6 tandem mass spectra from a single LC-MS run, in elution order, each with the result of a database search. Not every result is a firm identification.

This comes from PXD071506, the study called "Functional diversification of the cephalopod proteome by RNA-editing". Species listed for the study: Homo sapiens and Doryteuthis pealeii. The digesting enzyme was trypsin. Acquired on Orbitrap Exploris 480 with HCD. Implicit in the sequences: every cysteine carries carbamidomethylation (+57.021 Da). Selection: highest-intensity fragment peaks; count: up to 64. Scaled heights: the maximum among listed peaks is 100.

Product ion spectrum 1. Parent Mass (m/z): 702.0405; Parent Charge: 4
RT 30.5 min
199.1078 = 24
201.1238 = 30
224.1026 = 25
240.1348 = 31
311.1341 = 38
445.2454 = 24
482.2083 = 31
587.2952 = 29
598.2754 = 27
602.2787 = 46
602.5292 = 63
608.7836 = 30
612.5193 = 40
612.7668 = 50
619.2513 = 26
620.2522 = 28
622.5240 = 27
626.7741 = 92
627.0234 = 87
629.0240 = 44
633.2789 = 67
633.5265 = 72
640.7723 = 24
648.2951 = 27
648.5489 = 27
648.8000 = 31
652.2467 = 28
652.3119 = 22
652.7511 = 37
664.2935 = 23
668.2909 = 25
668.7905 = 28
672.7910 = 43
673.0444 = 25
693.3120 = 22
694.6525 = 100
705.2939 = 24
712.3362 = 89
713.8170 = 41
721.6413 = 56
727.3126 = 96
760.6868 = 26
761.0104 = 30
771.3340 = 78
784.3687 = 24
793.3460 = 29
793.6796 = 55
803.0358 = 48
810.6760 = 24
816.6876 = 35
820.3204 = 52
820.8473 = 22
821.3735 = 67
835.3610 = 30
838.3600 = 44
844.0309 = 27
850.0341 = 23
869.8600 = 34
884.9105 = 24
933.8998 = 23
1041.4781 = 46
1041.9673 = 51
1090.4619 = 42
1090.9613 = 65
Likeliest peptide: SATS(+79.97)PTPSEKVDDESSARS(+79.97)PTHSDR via the M+1 peak (40%); SATSPT(+79.97)PSEKVDDESSARS(+79.97)PTHSDR via the M+1 peak (15%); S(+79.97)ATSPTPSEKVDDESSARS(+79.97)PTHSDR via the M+1 peak (10%); SATS(+79.97)PTPSEKVDDES(+79.97)SARSPTHSDR via the M+1 peak (5%)
The peaks do not settle the modification site.
Assigned peaks for the first candidate: 640.7723 [b(12)(2+)] | 705.2939 [y(12)(2+)] | 712.3362 [y(6)] | 713.8170 [b(14)-98(2+)] | 727.3126 [y(19)(3+)] | 771.3340 [y(14)-98(2+)] | 793.3460 [y(21)(3+)] | 793.6796 [y(21)(3+) M+1] | 820.3204 [y(14)(2+)] | 869.8600 [y(15)(2+)] | 884.9105 [y(16)-98(2+)] | 933.8998 [y(16)(2+)] | 1041.4781 [y(19)-98(2+)] | 1090.4619 [y(19)(2+)] | 1090.9613 [y(19)(2+) M+1]

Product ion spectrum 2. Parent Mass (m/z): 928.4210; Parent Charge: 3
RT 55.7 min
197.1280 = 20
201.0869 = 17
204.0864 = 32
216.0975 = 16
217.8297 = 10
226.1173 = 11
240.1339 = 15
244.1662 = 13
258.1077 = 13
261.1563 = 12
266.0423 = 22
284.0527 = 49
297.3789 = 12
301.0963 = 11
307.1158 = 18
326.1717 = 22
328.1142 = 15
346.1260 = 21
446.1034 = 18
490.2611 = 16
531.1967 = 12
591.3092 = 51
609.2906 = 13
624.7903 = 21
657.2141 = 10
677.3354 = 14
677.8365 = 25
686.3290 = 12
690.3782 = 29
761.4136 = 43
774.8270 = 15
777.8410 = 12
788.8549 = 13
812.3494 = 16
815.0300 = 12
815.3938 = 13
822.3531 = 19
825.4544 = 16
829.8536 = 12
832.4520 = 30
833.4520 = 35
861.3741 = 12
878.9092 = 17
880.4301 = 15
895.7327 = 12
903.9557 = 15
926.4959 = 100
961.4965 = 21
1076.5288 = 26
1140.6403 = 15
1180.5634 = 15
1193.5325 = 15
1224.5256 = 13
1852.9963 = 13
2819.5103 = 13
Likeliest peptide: EAPVETQKAEDYSEEDEAAVTGTANK via the M+1 peak (90%)
Assigned peaks: 201.0869 [b(2)] | 261.1563 [y(2)] | 326.1717 [internal-PVE] | 328.1142 [internal-SEE-18] | 346.1260 [internal-SEE] | 490.2611 [y(5)] | 591.3092 [y(6)] | 609.2906 [b(6)-18] | 690.3782 [y(7)] | 761.4136 [y(8)] | 832.4520 [y(9)] | 833.4520 [y(9) M+1] | 961.4965 [y(10)] | 1076.5288 [y(11)] | 1193.5325 [y(22)(2+)]

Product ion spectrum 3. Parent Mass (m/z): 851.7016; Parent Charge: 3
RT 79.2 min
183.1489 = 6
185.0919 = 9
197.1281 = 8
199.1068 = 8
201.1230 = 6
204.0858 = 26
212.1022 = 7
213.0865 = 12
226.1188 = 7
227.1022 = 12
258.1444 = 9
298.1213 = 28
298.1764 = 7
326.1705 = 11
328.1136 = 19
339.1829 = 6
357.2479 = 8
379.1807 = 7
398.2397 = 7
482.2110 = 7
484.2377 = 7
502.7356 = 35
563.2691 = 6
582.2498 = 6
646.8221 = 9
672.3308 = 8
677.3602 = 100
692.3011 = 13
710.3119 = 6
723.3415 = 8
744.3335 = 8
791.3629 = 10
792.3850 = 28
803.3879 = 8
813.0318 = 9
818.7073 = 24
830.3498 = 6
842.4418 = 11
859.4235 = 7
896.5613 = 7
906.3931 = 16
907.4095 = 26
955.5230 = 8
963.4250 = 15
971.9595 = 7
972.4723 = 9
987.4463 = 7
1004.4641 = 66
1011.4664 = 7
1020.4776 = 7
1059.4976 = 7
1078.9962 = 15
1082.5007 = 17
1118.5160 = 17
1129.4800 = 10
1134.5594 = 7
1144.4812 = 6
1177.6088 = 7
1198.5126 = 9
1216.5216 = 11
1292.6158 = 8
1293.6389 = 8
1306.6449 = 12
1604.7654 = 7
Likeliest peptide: SPM(+15.99)TS(+79.97)DHIKS(+79.97)PIDFEKAESEK via the M+1 peak (30%); S(+79.97)PM(+15.99)TSDHIKS(+79.97)PIDFEKAESEK via the M+1 peak (10%); SPM(+15.99)T(+79.97)SDHIKS(+79.97)PIDFEKAESEK via the M+1 peak (5%)
The peaks do not settle the modification site.
Assigned peaks for the first candidate: 185.0919 [b(2)] | 258.1444 [y(2)-18] | 484.2377 [y(8)(2+)] | 563.2691 [y(5)] | 646.8221 [y(11)(2+)] | 803.3879 [y(7)-17] | 818.7073 [precursor-98(3+)] | 1011.4664 [y(17)-98(2+)] | 1082.5007 [y(9)] | 1292.6158 [y(11)]

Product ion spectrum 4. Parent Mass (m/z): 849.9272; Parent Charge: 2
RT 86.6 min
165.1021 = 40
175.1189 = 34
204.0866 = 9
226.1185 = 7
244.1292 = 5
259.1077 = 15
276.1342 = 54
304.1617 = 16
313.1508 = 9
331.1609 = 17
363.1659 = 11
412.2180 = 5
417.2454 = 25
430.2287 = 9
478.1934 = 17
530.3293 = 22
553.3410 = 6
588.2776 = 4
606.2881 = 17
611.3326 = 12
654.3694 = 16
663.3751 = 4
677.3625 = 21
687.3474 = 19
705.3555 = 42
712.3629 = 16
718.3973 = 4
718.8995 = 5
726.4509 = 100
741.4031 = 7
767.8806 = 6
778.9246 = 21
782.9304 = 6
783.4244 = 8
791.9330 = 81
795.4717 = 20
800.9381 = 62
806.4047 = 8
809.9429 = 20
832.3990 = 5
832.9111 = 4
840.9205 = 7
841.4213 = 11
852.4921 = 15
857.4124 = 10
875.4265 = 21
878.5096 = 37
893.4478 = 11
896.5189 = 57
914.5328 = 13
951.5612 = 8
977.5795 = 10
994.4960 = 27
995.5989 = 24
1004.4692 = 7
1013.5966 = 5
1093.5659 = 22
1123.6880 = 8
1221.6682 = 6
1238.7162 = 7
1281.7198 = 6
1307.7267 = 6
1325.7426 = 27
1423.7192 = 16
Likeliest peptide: FQSDKVTS(+79.97)PVLLER (99%)
Assigned peaks: 175.1189 [y(1)] | 244.1292 [internal-DK] | 259.1077 [b(2)-17] | 276.1342 [b(2)] | 304.1617 [y(2)] | 313.1508 [internal-SDK-18] | 331.1609 [internal-SDK] | 363.1659 [b(3)] | 417.2454 [y(3)] | 430.2287 [internal-SDKV] | 478.1934 [b(4)] | 530.3293 [y(4)] | 588.2776 [b(5)-18] | 606.2881 [b(5)] | 611.3326 [y(10)(2+)] | 663.3751 [y(12)-98(2+)] | 677.3625 [a(6)] | 687.3474 [b(6)-18] | 705.3555 [b(6)] | 712.3629 [y(12)(2+)] | 726.4509 [y(6)] | 767.8806 [y(13)-17(2+)] | 795.4717 [y(7)-98] | 800.9381 [precursor-98(2+)] | 806.4047 [b(7)] | 840.9205 [precursor-18(2+)] | 841.4213 [precursor-17(2+)] | 875.4265 [b(8)-98] | 893.4478 [y(7)] | 896.5189 [y(8)-98] | 994.4960 [y(8)] | 1093.5659 [y(9)] | 1123.6880 [y(10)-98] | 1221.6682 [y(10)] | 1238.7162 [y(11)-98] | 1325.7426 [y(12)-98] | 1423.7192 [y(12)]

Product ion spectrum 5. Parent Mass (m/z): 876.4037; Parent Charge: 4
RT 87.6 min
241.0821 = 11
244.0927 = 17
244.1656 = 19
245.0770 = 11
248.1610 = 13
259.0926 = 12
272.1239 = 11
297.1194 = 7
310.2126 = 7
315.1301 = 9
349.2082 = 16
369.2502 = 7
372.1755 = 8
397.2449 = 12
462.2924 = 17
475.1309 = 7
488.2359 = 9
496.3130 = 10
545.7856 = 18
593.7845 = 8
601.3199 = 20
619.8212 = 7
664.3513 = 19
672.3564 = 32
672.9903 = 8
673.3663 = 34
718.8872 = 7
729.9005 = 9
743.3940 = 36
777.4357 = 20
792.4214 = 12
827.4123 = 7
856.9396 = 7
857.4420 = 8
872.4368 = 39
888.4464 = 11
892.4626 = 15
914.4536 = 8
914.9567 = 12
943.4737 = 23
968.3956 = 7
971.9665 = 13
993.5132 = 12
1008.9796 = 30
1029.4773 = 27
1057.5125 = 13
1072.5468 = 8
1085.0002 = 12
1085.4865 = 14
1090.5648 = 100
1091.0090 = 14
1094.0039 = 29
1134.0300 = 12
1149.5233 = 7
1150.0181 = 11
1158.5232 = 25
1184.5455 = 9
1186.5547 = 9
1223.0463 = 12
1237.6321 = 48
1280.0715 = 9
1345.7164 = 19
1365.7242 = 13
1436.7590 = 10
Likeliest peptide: TKEELAAEANEEEDDDEFAKFPTDLSDLTTK via the M+1 peak (99%)
Assigned peaks: 241.0821 [internal-EE-18] | 244.0927 [internal-NE] | 245.0770 [internal-ED] | 248.1610 [y(2)] | 259.0926 [internal-EE] | 272.1239 [internal-AAE] | 297.1194 [internal-EAN-18] | 315.1301 [internal-EAN] | 349.2082 [y(3)] | 372.1755 [internal-EEL] | 462.2924 [y(4)] | 475.1309 [internal-EDDD] | 488.2359 [b(4)] | 545.7856 [y(10)(2+)] | 593.7845 [b(11)(2+)] | 601.3199 [b(5)] | 664.3513 [y(6)] | 672.3564 [b(6)] | 718.8872 [y(13)(2+)] | 743.3940 [b(7)] | 777.4357 [y(7)] | 792.4214 [y(14)(2+)] | 856.9396 [y(15)(2+)] | 857.4420 [y(15)(2+) M+1] | 872.4368 [b(8)] | 892.4626 [y(8)] | 914.4536 [y(16)(2+)] | 914.9567 [y(16)(2+) M+1] | 943.4737 [b(9)] | 971.9665 [y(17)(2+)] | 993.5132 [y(9)] | 1029.4773 [y(18)(2+)] | 1057.5125 [b(10)] | 1072.5468 [y(10)-18] | 1085.0002 [y(19)-18(2+)] | 1085.4865 [b(29)(3+)] | 1090.5648 [y(10)] | 1094.0039 [y(19)(2+)] | 1149.5233 [y(20)-18(2+)] | 1150.0181 [y(20)-17(2+)] | 1158.5232 [y(20)(2+)] | 1186.5547 [b(11)] | 1223.0463 [y(21)(2+)] | 1237.6321 [y(11)] | 1280.0715 [y(22)(2+)] | 1365.7242 [y(12)] | 1436.7590 [y(13)]

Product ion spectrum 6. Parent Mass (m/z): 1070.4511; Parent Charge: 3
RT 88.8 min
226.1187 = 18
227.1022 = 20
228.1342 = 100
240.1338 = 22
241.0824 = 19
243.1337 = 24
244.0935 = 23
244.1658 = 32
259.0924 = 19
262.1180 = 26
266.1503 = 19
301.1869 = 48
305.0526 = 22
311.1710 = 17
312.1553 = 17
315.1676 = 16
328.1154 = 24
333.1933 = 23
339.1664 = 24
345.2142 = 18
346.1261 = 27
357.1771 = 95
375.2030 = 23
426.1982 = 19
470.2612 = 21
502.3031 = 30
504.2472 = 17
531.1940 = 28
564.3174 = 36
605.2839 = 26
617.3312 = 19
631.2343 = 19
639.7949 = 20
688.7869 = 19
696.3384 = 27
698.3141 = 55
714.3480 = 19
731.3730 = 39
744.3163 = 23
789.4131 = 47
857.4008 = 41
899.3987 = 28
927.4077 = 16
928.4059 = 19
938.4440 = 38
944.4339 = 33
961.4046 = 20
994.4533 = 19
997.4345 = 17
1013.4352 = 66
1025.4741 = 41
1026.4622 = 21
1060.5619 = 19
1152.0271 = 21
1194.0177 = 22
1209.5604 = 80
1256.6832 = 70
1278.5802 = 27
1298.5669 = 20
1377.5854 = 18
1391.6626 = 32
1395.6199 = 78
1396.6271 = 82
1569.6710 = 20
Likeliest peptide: MSGSMHILSPS(+79.97)TSQDSSPGSESPTFMEWK via the M+1 peak (35%); MSGSMHILSPSTS(+79.97)QDSSPGSESPTFMEWK via the M+1 peak (20%); MSGSMHILSPSTSQDSS(+79.97)PGSESPTFMEWK via the M+1 peak (15%); MSGSMHILSPST(+79.97)SQDSSPGSESPTFMEWK via the M+1 peak (10%)
The peaks do not settle the modification site.
Assigned peaks for the first candidate: 333.1933 [y(2)] | 631.2343 [b(6)] | 698.3141 [y(12)(2+)] | 744.3163 [b(7)] | 857.4008 [b(8)] | 938.4440 [y(7)] | 944.4339 [b(9)] | 1025.4741 [y(8)] | 1298.5669 [y(11)] | 1395.6199 [y(12)] | 1396.6271 [y(12) M+1] | 1569.6710 [y(14)]